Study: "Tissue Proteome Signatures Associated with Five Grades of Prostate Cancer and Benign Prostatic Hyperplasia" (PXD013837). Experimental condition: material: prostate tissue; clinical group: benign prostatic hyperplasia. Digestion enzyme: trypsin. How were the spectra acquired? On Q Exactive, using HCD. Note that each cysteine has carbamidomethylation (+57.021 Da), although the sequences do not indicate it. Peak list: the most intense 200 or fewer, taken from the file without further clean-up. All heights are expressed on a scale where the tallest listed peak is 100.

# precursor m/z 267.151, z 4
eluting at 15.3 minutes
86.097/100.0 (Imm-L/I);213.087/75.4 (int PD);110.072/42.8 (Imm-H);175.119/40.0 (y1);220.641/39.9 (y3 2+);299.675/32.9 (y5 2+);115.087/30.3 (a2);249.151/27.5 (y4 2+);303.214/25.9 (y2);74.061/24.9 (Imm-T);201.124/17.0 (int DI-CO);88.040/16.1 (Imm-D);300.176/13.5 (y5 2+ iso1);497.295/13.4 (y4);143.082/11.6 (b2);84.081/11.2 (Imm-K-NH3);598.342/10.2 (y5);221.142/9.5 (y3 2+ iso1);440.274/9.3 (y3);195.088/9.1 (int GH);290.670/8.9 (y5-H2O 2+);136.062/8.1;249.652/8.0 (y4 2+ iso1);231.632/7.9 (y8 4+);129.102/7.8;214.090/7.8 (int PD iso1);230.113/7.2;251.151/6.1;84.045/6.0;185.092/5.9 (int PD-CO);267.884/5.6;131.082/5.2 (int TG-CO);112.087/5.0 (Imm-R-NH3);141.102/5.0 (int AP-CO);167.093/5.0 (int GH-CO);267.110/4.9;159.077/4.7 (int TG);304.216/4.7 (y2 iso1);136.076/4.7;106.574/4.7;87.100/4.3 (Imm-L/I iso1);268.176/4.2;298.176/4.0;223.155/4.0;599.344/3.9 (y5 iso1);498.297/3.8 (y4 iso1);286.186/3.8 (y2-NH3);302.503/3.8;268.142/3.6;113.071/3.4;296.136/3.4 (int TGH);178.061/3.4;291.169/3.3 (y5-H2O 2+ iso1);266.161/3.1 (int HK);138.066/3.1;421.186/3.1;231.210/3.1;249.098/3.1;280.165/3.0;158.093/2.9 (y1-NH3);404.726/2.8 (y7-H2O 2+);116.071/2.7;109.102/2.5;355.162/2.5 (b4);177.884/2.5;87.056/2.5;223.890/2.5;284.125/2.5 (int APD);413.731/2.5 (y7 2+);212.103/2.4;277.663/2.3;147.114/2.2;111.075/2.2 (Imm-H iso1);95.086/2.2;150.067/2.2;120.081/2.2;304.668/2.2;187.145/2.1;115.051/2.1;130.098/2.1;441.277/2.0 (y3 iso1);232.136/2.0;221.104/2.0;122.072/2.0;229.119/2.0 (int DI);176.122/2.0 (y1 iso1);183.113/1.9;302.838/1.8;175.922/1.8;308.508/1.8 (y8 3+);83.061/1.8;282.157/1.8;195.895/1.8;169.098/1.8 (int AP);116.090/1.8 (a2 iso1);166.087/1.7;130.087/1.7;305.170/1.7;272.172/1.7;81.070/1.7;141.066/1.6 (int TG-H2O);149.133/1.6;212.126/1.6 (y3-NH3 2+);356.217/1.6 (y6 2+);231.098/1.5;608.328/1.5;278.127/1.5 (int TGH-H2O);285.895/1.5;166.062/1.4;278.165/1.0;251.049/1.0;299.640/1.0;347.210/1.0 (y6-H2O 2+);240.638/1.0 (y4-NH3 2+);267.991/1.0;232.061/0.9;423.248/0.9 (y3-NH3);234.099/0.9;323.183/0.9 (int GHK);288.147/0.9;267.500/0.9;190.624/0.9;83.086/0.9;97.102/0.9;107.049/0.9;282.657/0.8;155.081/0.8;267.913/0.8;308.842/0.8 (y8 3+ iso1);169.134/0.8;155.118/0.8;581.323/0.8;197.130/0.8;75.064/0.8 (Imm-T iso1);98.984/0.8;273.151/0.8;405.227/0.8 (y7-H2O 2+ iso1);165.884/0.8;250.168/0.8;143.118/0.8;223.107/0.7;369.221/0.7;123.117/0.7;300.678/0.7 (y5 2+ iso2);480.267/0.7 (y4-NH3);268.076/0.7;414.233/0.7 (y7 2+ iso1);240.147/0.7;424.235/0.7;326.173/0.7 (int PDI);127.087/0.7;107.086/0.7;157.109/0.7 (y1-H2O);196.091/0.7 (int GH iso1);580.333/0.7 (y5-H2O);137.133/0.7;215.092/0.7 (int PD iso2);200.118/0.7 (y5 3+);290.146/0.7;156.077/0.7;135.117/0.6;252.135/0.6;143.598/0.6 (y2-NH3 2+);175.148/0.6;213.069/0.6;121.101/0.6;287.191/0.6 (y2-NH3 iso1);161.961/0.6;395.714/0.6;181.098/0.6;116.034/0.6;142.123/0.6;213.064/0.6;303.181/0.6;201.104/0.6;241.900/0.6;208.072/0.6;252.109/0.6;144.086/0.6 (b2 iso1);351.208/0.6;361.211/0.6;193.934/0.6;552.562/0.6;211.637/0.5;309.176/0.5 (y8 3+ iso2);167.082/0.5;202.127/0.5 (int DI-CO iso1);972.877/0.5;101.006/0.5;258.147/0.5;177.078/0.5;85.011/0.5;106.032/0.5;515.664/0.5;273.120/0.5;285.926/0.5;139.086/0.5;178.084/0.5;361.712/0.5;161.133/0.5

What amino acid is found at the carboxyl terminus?
R (arginine).

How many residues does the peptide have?
Length: 10 residues.

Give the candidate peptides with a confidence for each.
1) AAPDITGHKR, 0.99